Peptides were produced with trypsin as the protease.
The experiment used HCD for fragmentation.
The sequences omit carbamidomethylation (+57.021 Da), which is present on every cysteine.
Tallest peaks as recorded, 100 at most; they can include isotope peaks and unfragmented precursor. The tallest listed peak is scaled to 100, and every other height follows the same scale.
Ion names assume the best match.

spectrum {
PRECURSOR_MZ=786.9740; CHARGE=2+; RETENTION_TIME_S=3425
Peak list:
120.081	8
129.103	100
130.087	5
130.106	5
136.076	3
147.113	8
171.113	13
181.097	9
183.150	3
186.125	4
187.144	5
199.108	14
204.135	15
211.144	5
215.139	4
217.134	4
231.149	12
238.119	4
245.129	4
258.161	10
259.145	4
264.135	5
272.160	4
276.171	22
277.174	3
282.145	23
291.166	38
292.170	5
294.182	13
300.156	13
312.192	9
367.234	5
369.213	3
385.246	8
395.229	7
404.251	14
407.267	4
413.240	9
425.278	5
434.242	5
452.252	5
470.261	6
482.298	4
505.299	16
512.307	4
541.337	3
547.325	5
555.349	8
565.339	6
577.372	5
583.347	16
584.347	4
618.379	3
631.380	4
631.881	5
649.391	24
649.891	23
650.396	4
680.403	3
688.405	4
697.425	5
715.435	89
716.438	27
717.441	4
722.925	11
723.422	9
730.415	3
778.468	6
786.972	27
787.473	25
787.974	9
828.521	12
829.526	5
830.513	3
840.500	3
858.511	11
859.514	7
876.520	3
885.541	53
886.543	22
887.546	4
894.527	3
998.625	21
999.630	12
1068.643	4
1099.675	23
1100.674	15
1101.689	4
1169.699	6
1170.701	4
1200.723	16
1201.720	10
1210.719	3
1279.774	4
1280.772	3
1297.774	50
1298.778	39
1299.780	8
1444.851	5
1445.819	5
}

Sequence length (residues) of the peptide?
It contains 15 residues.

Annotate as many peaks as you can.
y1 +K: 147.113
y2 +G: 204.135
y3 +S: 291.166
y4 +I: 404.251
y5 +T: 505.299
y6 +L: 618.379
y7 +P: 715.435
y8 +L: 828.521
y9 +G: 885.541
y10 +L: 998.625
y11 +T: 1099.675
y12 +T: 1200.723
y13 +P: 1297.774
y13++: 649.391
y14 +F: 1444.851
y14++: 722.925
b2 +KF: 276.171
b6: 688.405
b8 +GL: 858.511
b10 +PL: 1068.643
b11 +T: 1169.699
y1-H2O: 129.103
y1-NH3: 130.087
y2-H2O: 186.125
y7-H2O: 697.425
y11-H2O++: 541.337
y13-H2O: 1279.774
b2-H2O: 258.161
b2-NH3: 259.145
b8-H2O: 840.500
a8: 830.513
precursor++: 786.972
internal LG: 171.113
internal PT-H2O: 181.097
internal LP-CO: 183.150
internal TL-CO: 187.144
internal PT: 199.108
internal LP: 211.144
internal TL: 215.139
internal FP-CO: 217.134
internal FP: 245.129
internal TLG: 272.160
internal PTT-H2O: 282.145
internal PLT-H2O: 294.182
internal PTT: 300.156
internal PLT: 312.192
internal TLGL: 385.246
internal PTTL: 413.240
internal LPLT: 425.278
internal PTTLG: 470.261
internal PLTIS: 512.307
internal PTTLGL: 583.347
imm. F: 120.081
y1-H2O isotope: 130.106
b2 isotope: 277.174
y3 isotope: 292.170
internal PTTLGL isotope: 584.347
y13++ isotope: 649.891
y13++ 2nd isotope: 650.396
y7 isotope: 716.438
y7 2nd isotope: 717.441
y14++ isotope: 723.422
precursor++ isotope: 787.473
precursor++ 2nd isotope: 787.974
y8 isotope: 829.526
b8 isotope: 859.514
y9 isotope: 886.543
y9 2nd isotope: 887.546
y10 isotope: 999.630
y11 isotope: 1100.674
b11 isotope: 1170.701
y12 isotope: 1201.720
y13-H2O isotope: 1280.772
y13 isotope: 1298.778
y13 2nd isotope: 1299.780

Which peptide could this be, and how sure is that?
KFPTTLGLPLTISGK (99%)